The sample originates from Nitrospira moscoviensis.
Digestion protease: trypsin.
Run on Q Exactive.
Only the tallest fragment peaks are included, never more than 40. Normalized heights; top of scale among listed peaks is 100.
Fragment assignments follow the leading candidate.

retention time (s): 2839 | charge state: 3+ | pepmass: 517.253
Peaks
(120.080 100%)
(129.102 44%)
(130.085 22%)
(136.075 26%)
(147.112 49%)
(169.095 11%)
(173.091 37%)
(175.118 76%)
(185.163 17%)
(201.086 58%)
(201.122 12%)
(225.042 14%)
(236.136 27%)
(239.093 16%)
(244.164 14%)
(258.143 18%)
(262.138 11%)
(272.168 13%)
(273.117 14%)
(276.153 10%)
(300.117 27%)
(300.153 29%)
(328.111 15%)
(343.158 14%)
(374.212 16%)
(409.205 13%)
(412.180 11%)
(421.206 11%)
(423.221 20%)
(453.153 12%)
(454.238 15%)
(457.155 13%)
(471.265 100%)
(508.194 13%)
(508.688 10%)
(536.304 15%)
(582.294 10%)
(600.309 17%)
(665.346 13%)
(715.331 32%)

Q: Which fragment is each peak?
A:
- 120.080: F immonium
- 471.265: y4
- 175.118: y1
- 201.086: b2
- 173.091: a2
- 715.331: y6
- 300.153: b3
- 236.136: y4^2
- 600.309: y5
- 374.212: y3
- 454.238: y4-17
- 201.122: internal IS
- 169.095: internal PA
- 582.294: y5-18

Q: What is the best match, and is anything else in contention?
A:
- AEVISSTFDEPAQR - 99%